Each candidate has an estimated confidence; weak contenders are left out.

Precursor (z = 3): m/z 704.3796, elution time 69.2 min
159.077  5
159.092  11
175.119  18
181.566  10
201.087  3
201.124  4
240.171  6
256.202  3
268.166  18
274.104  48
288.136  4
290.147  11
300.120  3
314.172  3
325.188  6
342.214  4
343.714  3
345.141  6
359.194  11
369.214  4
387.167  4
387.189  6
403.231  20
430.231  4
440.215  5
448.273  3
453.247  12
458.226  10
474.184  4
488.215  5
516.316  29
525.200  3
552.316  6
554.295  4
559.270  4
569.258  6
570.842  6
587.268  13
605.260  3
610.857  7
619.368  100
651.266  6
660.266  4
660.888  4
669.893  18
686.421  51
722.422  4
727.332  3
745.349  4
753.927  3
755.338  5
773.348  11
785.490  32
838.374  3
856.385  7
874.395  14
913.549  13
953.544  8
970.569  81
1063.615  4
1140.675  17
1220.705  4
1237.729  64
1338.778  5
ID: TGDIAEWTPK[+42.0106]GQVK[+42.0106]IIDR
Est. probability: 0.90
Formula: C94H151N25O30
Theoretical neutral mass: 2110.1059 Da
Matched intensity: 92%
Backbone bonds with an ion: 16 of 17
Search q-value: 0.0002
Taxon: Saccharomyces cerevisiae
Stretches of unproven order: T1-G2
Identified fragments:
159.077: b2
159.092: immonium W
175.119: y1
201.087: int. AE
240.171: int. PK[+42.0106]-CO
268.166: int. PK[+42.0106]
274.104: b3
288.136: int. WT
290.147: y2
314.172: int. IAE
325.188: int. PK[+42.0106]G
343.714: y5++
359.194: a4
369.214: int. TPK[+42.0106]
387.167: int. AEW
387.189: b4
403.231: y3
430.231: a5
440.215: b5-H2O
448.273: y7-H2O++
453.247: int. PK[+42.0106]GQ
458.226: b5
488.215: int. AEWT
516.316: y4
552.316: int. PK[+42.0106]GQV
559.270: a6
569.258: b6-H2O
570.842: y9++
587.268: b6
610.857: y10-NH3++
619.368: y10++
660.888: y11-H2O++
669.893: y11++
686.421: y5
722.422: int. PK[+42.0106]GQVK[+42.0106]
745.349: a7
753.927: y12-H2O++
755.338: b7-H2O
773.348: b7
785.490: y6
856.385: b8-H2O
874.395: b8
913.549: y7
953.544: y8-NH3
970.569: y8
1140.675: y9
1220.705: y10-NH3
1237.729: y10
1338.778: y11

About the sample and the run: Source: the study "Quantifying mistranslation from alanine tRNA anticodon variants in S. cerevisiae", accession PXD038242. Species of origin: Saccharomyces cerevisiae. Enzyme: trypsin. The instrument was Orbitrap Eclipse, and the fragmentation method was HCD.